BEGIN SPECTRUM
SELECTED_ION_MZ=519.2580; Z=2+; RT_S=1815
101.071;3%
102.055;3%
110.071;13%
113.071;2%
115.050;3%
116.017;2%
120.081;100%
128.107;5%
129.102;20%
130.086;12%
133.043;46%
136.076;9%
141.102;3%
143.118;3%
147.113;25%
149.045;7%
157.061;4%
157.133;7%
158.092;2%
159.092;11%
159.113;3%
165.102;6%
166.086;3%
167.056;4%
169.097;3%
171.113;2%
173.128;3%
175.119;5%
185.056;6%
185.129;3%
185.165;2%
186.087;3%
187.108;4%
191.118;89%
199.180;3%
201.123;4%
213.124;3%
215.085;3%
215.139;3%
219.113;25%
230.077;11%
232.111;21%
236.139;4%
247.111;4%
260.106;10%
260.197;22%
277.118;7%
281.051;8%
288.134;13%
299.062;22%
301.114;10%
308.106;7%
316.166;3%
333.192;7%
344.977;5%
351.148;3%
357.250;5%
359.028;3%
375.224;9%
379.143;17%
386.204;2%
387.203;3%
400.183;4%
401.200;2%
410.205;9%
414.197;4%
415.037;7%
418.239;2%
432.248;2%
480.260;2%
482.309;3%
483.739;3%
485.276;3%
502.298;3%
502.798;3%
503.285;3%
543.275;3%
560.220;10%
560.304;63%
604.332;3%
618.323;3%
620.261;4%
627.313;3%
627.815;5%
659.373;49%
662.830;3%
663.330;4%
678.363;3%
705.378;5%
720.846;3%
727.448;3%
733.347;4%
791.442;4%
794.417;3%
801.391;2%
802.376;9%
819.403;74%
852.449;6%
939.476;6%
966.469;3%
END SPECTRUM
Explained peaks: {"imm. F": 120.081, "a2": 191.118, "y7": 819.403, "y5": 560.304, "y6": 659.373, "imm. C(cam)": 133.043, "y1": 147.113, "b2": 219.113, "y2": 260.197, "internal C[Carbamidomethyl]V-28": 232.111, "y1-18": 129.102, "b3": 379.143, "y1-17": 130.086, "internal GQD": 301.114, "internal C[Carbamidomethyl]V": 260.106, "y7-17": 802.376, "y3": 375.224, "y7^2": 410.205, "internal FC[Carbamidomethyl]": 308.106, "internal VGQD": 400.183, "internal GQDL": 414.197, "y4-18": 485.276, "y4": 503.285, "imm. Q": 101.071, "internal GQ": 186.087, "y8^2": 483.739, "a3": 351.148, "y5-17": 543.275, "y8": 966.469, "y7-18": 801.391, "y7-18^2": 401.200, "internal GQ-28": 158.092}
Suggested sequence: AFC[Carbamidomethyl]VGQDLK
Probability correct: 0.99
Other contenders: nothing close
Modified residues: carbamidomethylation on C3; Formula: C45H72N12O14S; Monoisotopic mass: 1036.5012 Da; Error: +0.3 ppm; Bonds covered: 8 of 8
Likely also present: VSFTIESGAK/2 at m/z 519.78, with b2 187.108, y6 604.332, y7 705.378, y8 852.449, y9 939.476

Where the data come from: Proteolytic enzyme: trypsin. Which instrument and fragmentation? Orbitrap Exploris 480 and HCD.